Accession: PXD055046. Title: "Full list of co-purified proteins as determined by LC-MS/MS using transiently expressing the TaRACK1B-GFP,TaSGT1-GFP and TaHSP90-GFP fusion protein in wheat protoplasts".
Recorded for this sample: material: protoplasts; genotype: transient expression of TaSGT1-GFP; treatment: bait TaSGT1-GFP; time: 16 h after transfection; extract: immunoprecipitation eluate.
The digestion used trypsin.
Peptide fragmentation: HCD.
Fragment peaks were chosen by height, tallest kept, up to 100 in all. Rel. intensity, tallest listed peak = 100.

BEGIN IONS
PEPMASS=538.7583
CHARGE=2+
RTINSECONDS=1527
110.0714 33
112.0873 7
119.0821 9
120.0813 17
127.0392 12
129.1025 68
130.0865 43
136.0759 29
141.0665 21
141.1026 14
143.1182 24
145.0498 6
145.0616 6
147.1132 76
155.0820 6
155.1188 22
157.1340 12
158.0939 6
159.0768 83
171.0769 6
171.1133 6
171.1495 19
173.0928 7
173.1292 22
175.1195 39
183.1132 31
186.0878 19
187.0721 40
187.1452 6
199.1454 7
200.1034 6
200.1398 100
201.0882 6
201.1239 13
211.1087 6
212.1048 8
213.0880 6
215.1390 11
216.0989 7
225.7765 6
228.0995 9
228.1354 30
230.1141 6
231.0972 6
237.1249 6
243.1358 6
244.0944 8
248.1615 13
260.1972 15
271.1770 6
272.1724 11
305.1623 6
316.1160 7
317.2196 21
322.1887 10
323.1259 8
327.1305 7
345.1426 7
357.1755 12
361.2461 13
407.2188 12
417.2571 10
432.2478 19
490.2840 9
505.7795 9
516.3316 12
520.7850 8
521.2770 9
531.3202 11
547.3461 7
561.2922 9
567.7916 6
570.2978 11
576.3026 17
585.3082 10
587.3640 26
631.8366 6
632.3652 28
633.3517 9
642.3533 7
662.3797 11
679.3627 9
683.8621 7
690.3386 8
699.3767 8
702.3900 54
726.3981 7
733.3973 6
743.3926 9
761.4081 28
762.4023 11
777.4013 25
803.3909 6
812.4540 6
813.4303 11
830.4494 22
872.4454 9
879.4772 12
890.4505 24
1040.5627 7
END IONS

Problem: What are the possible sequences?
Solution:
  DAEETVDGIK - 99%

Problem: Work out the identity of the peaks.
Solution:
a2	159.0768
y1	147.1132
y1-H2O	129.1025
y1-NH3	130.0865
b2	187.0721
y7	761.4081
y6	632.3652
y8	890.4505
y3	317.2196
y4	432.2478
y2	260.1972
y5	531.3202
y7-H2O	743.3926
y8-H2O	872.4454
b3	316.1160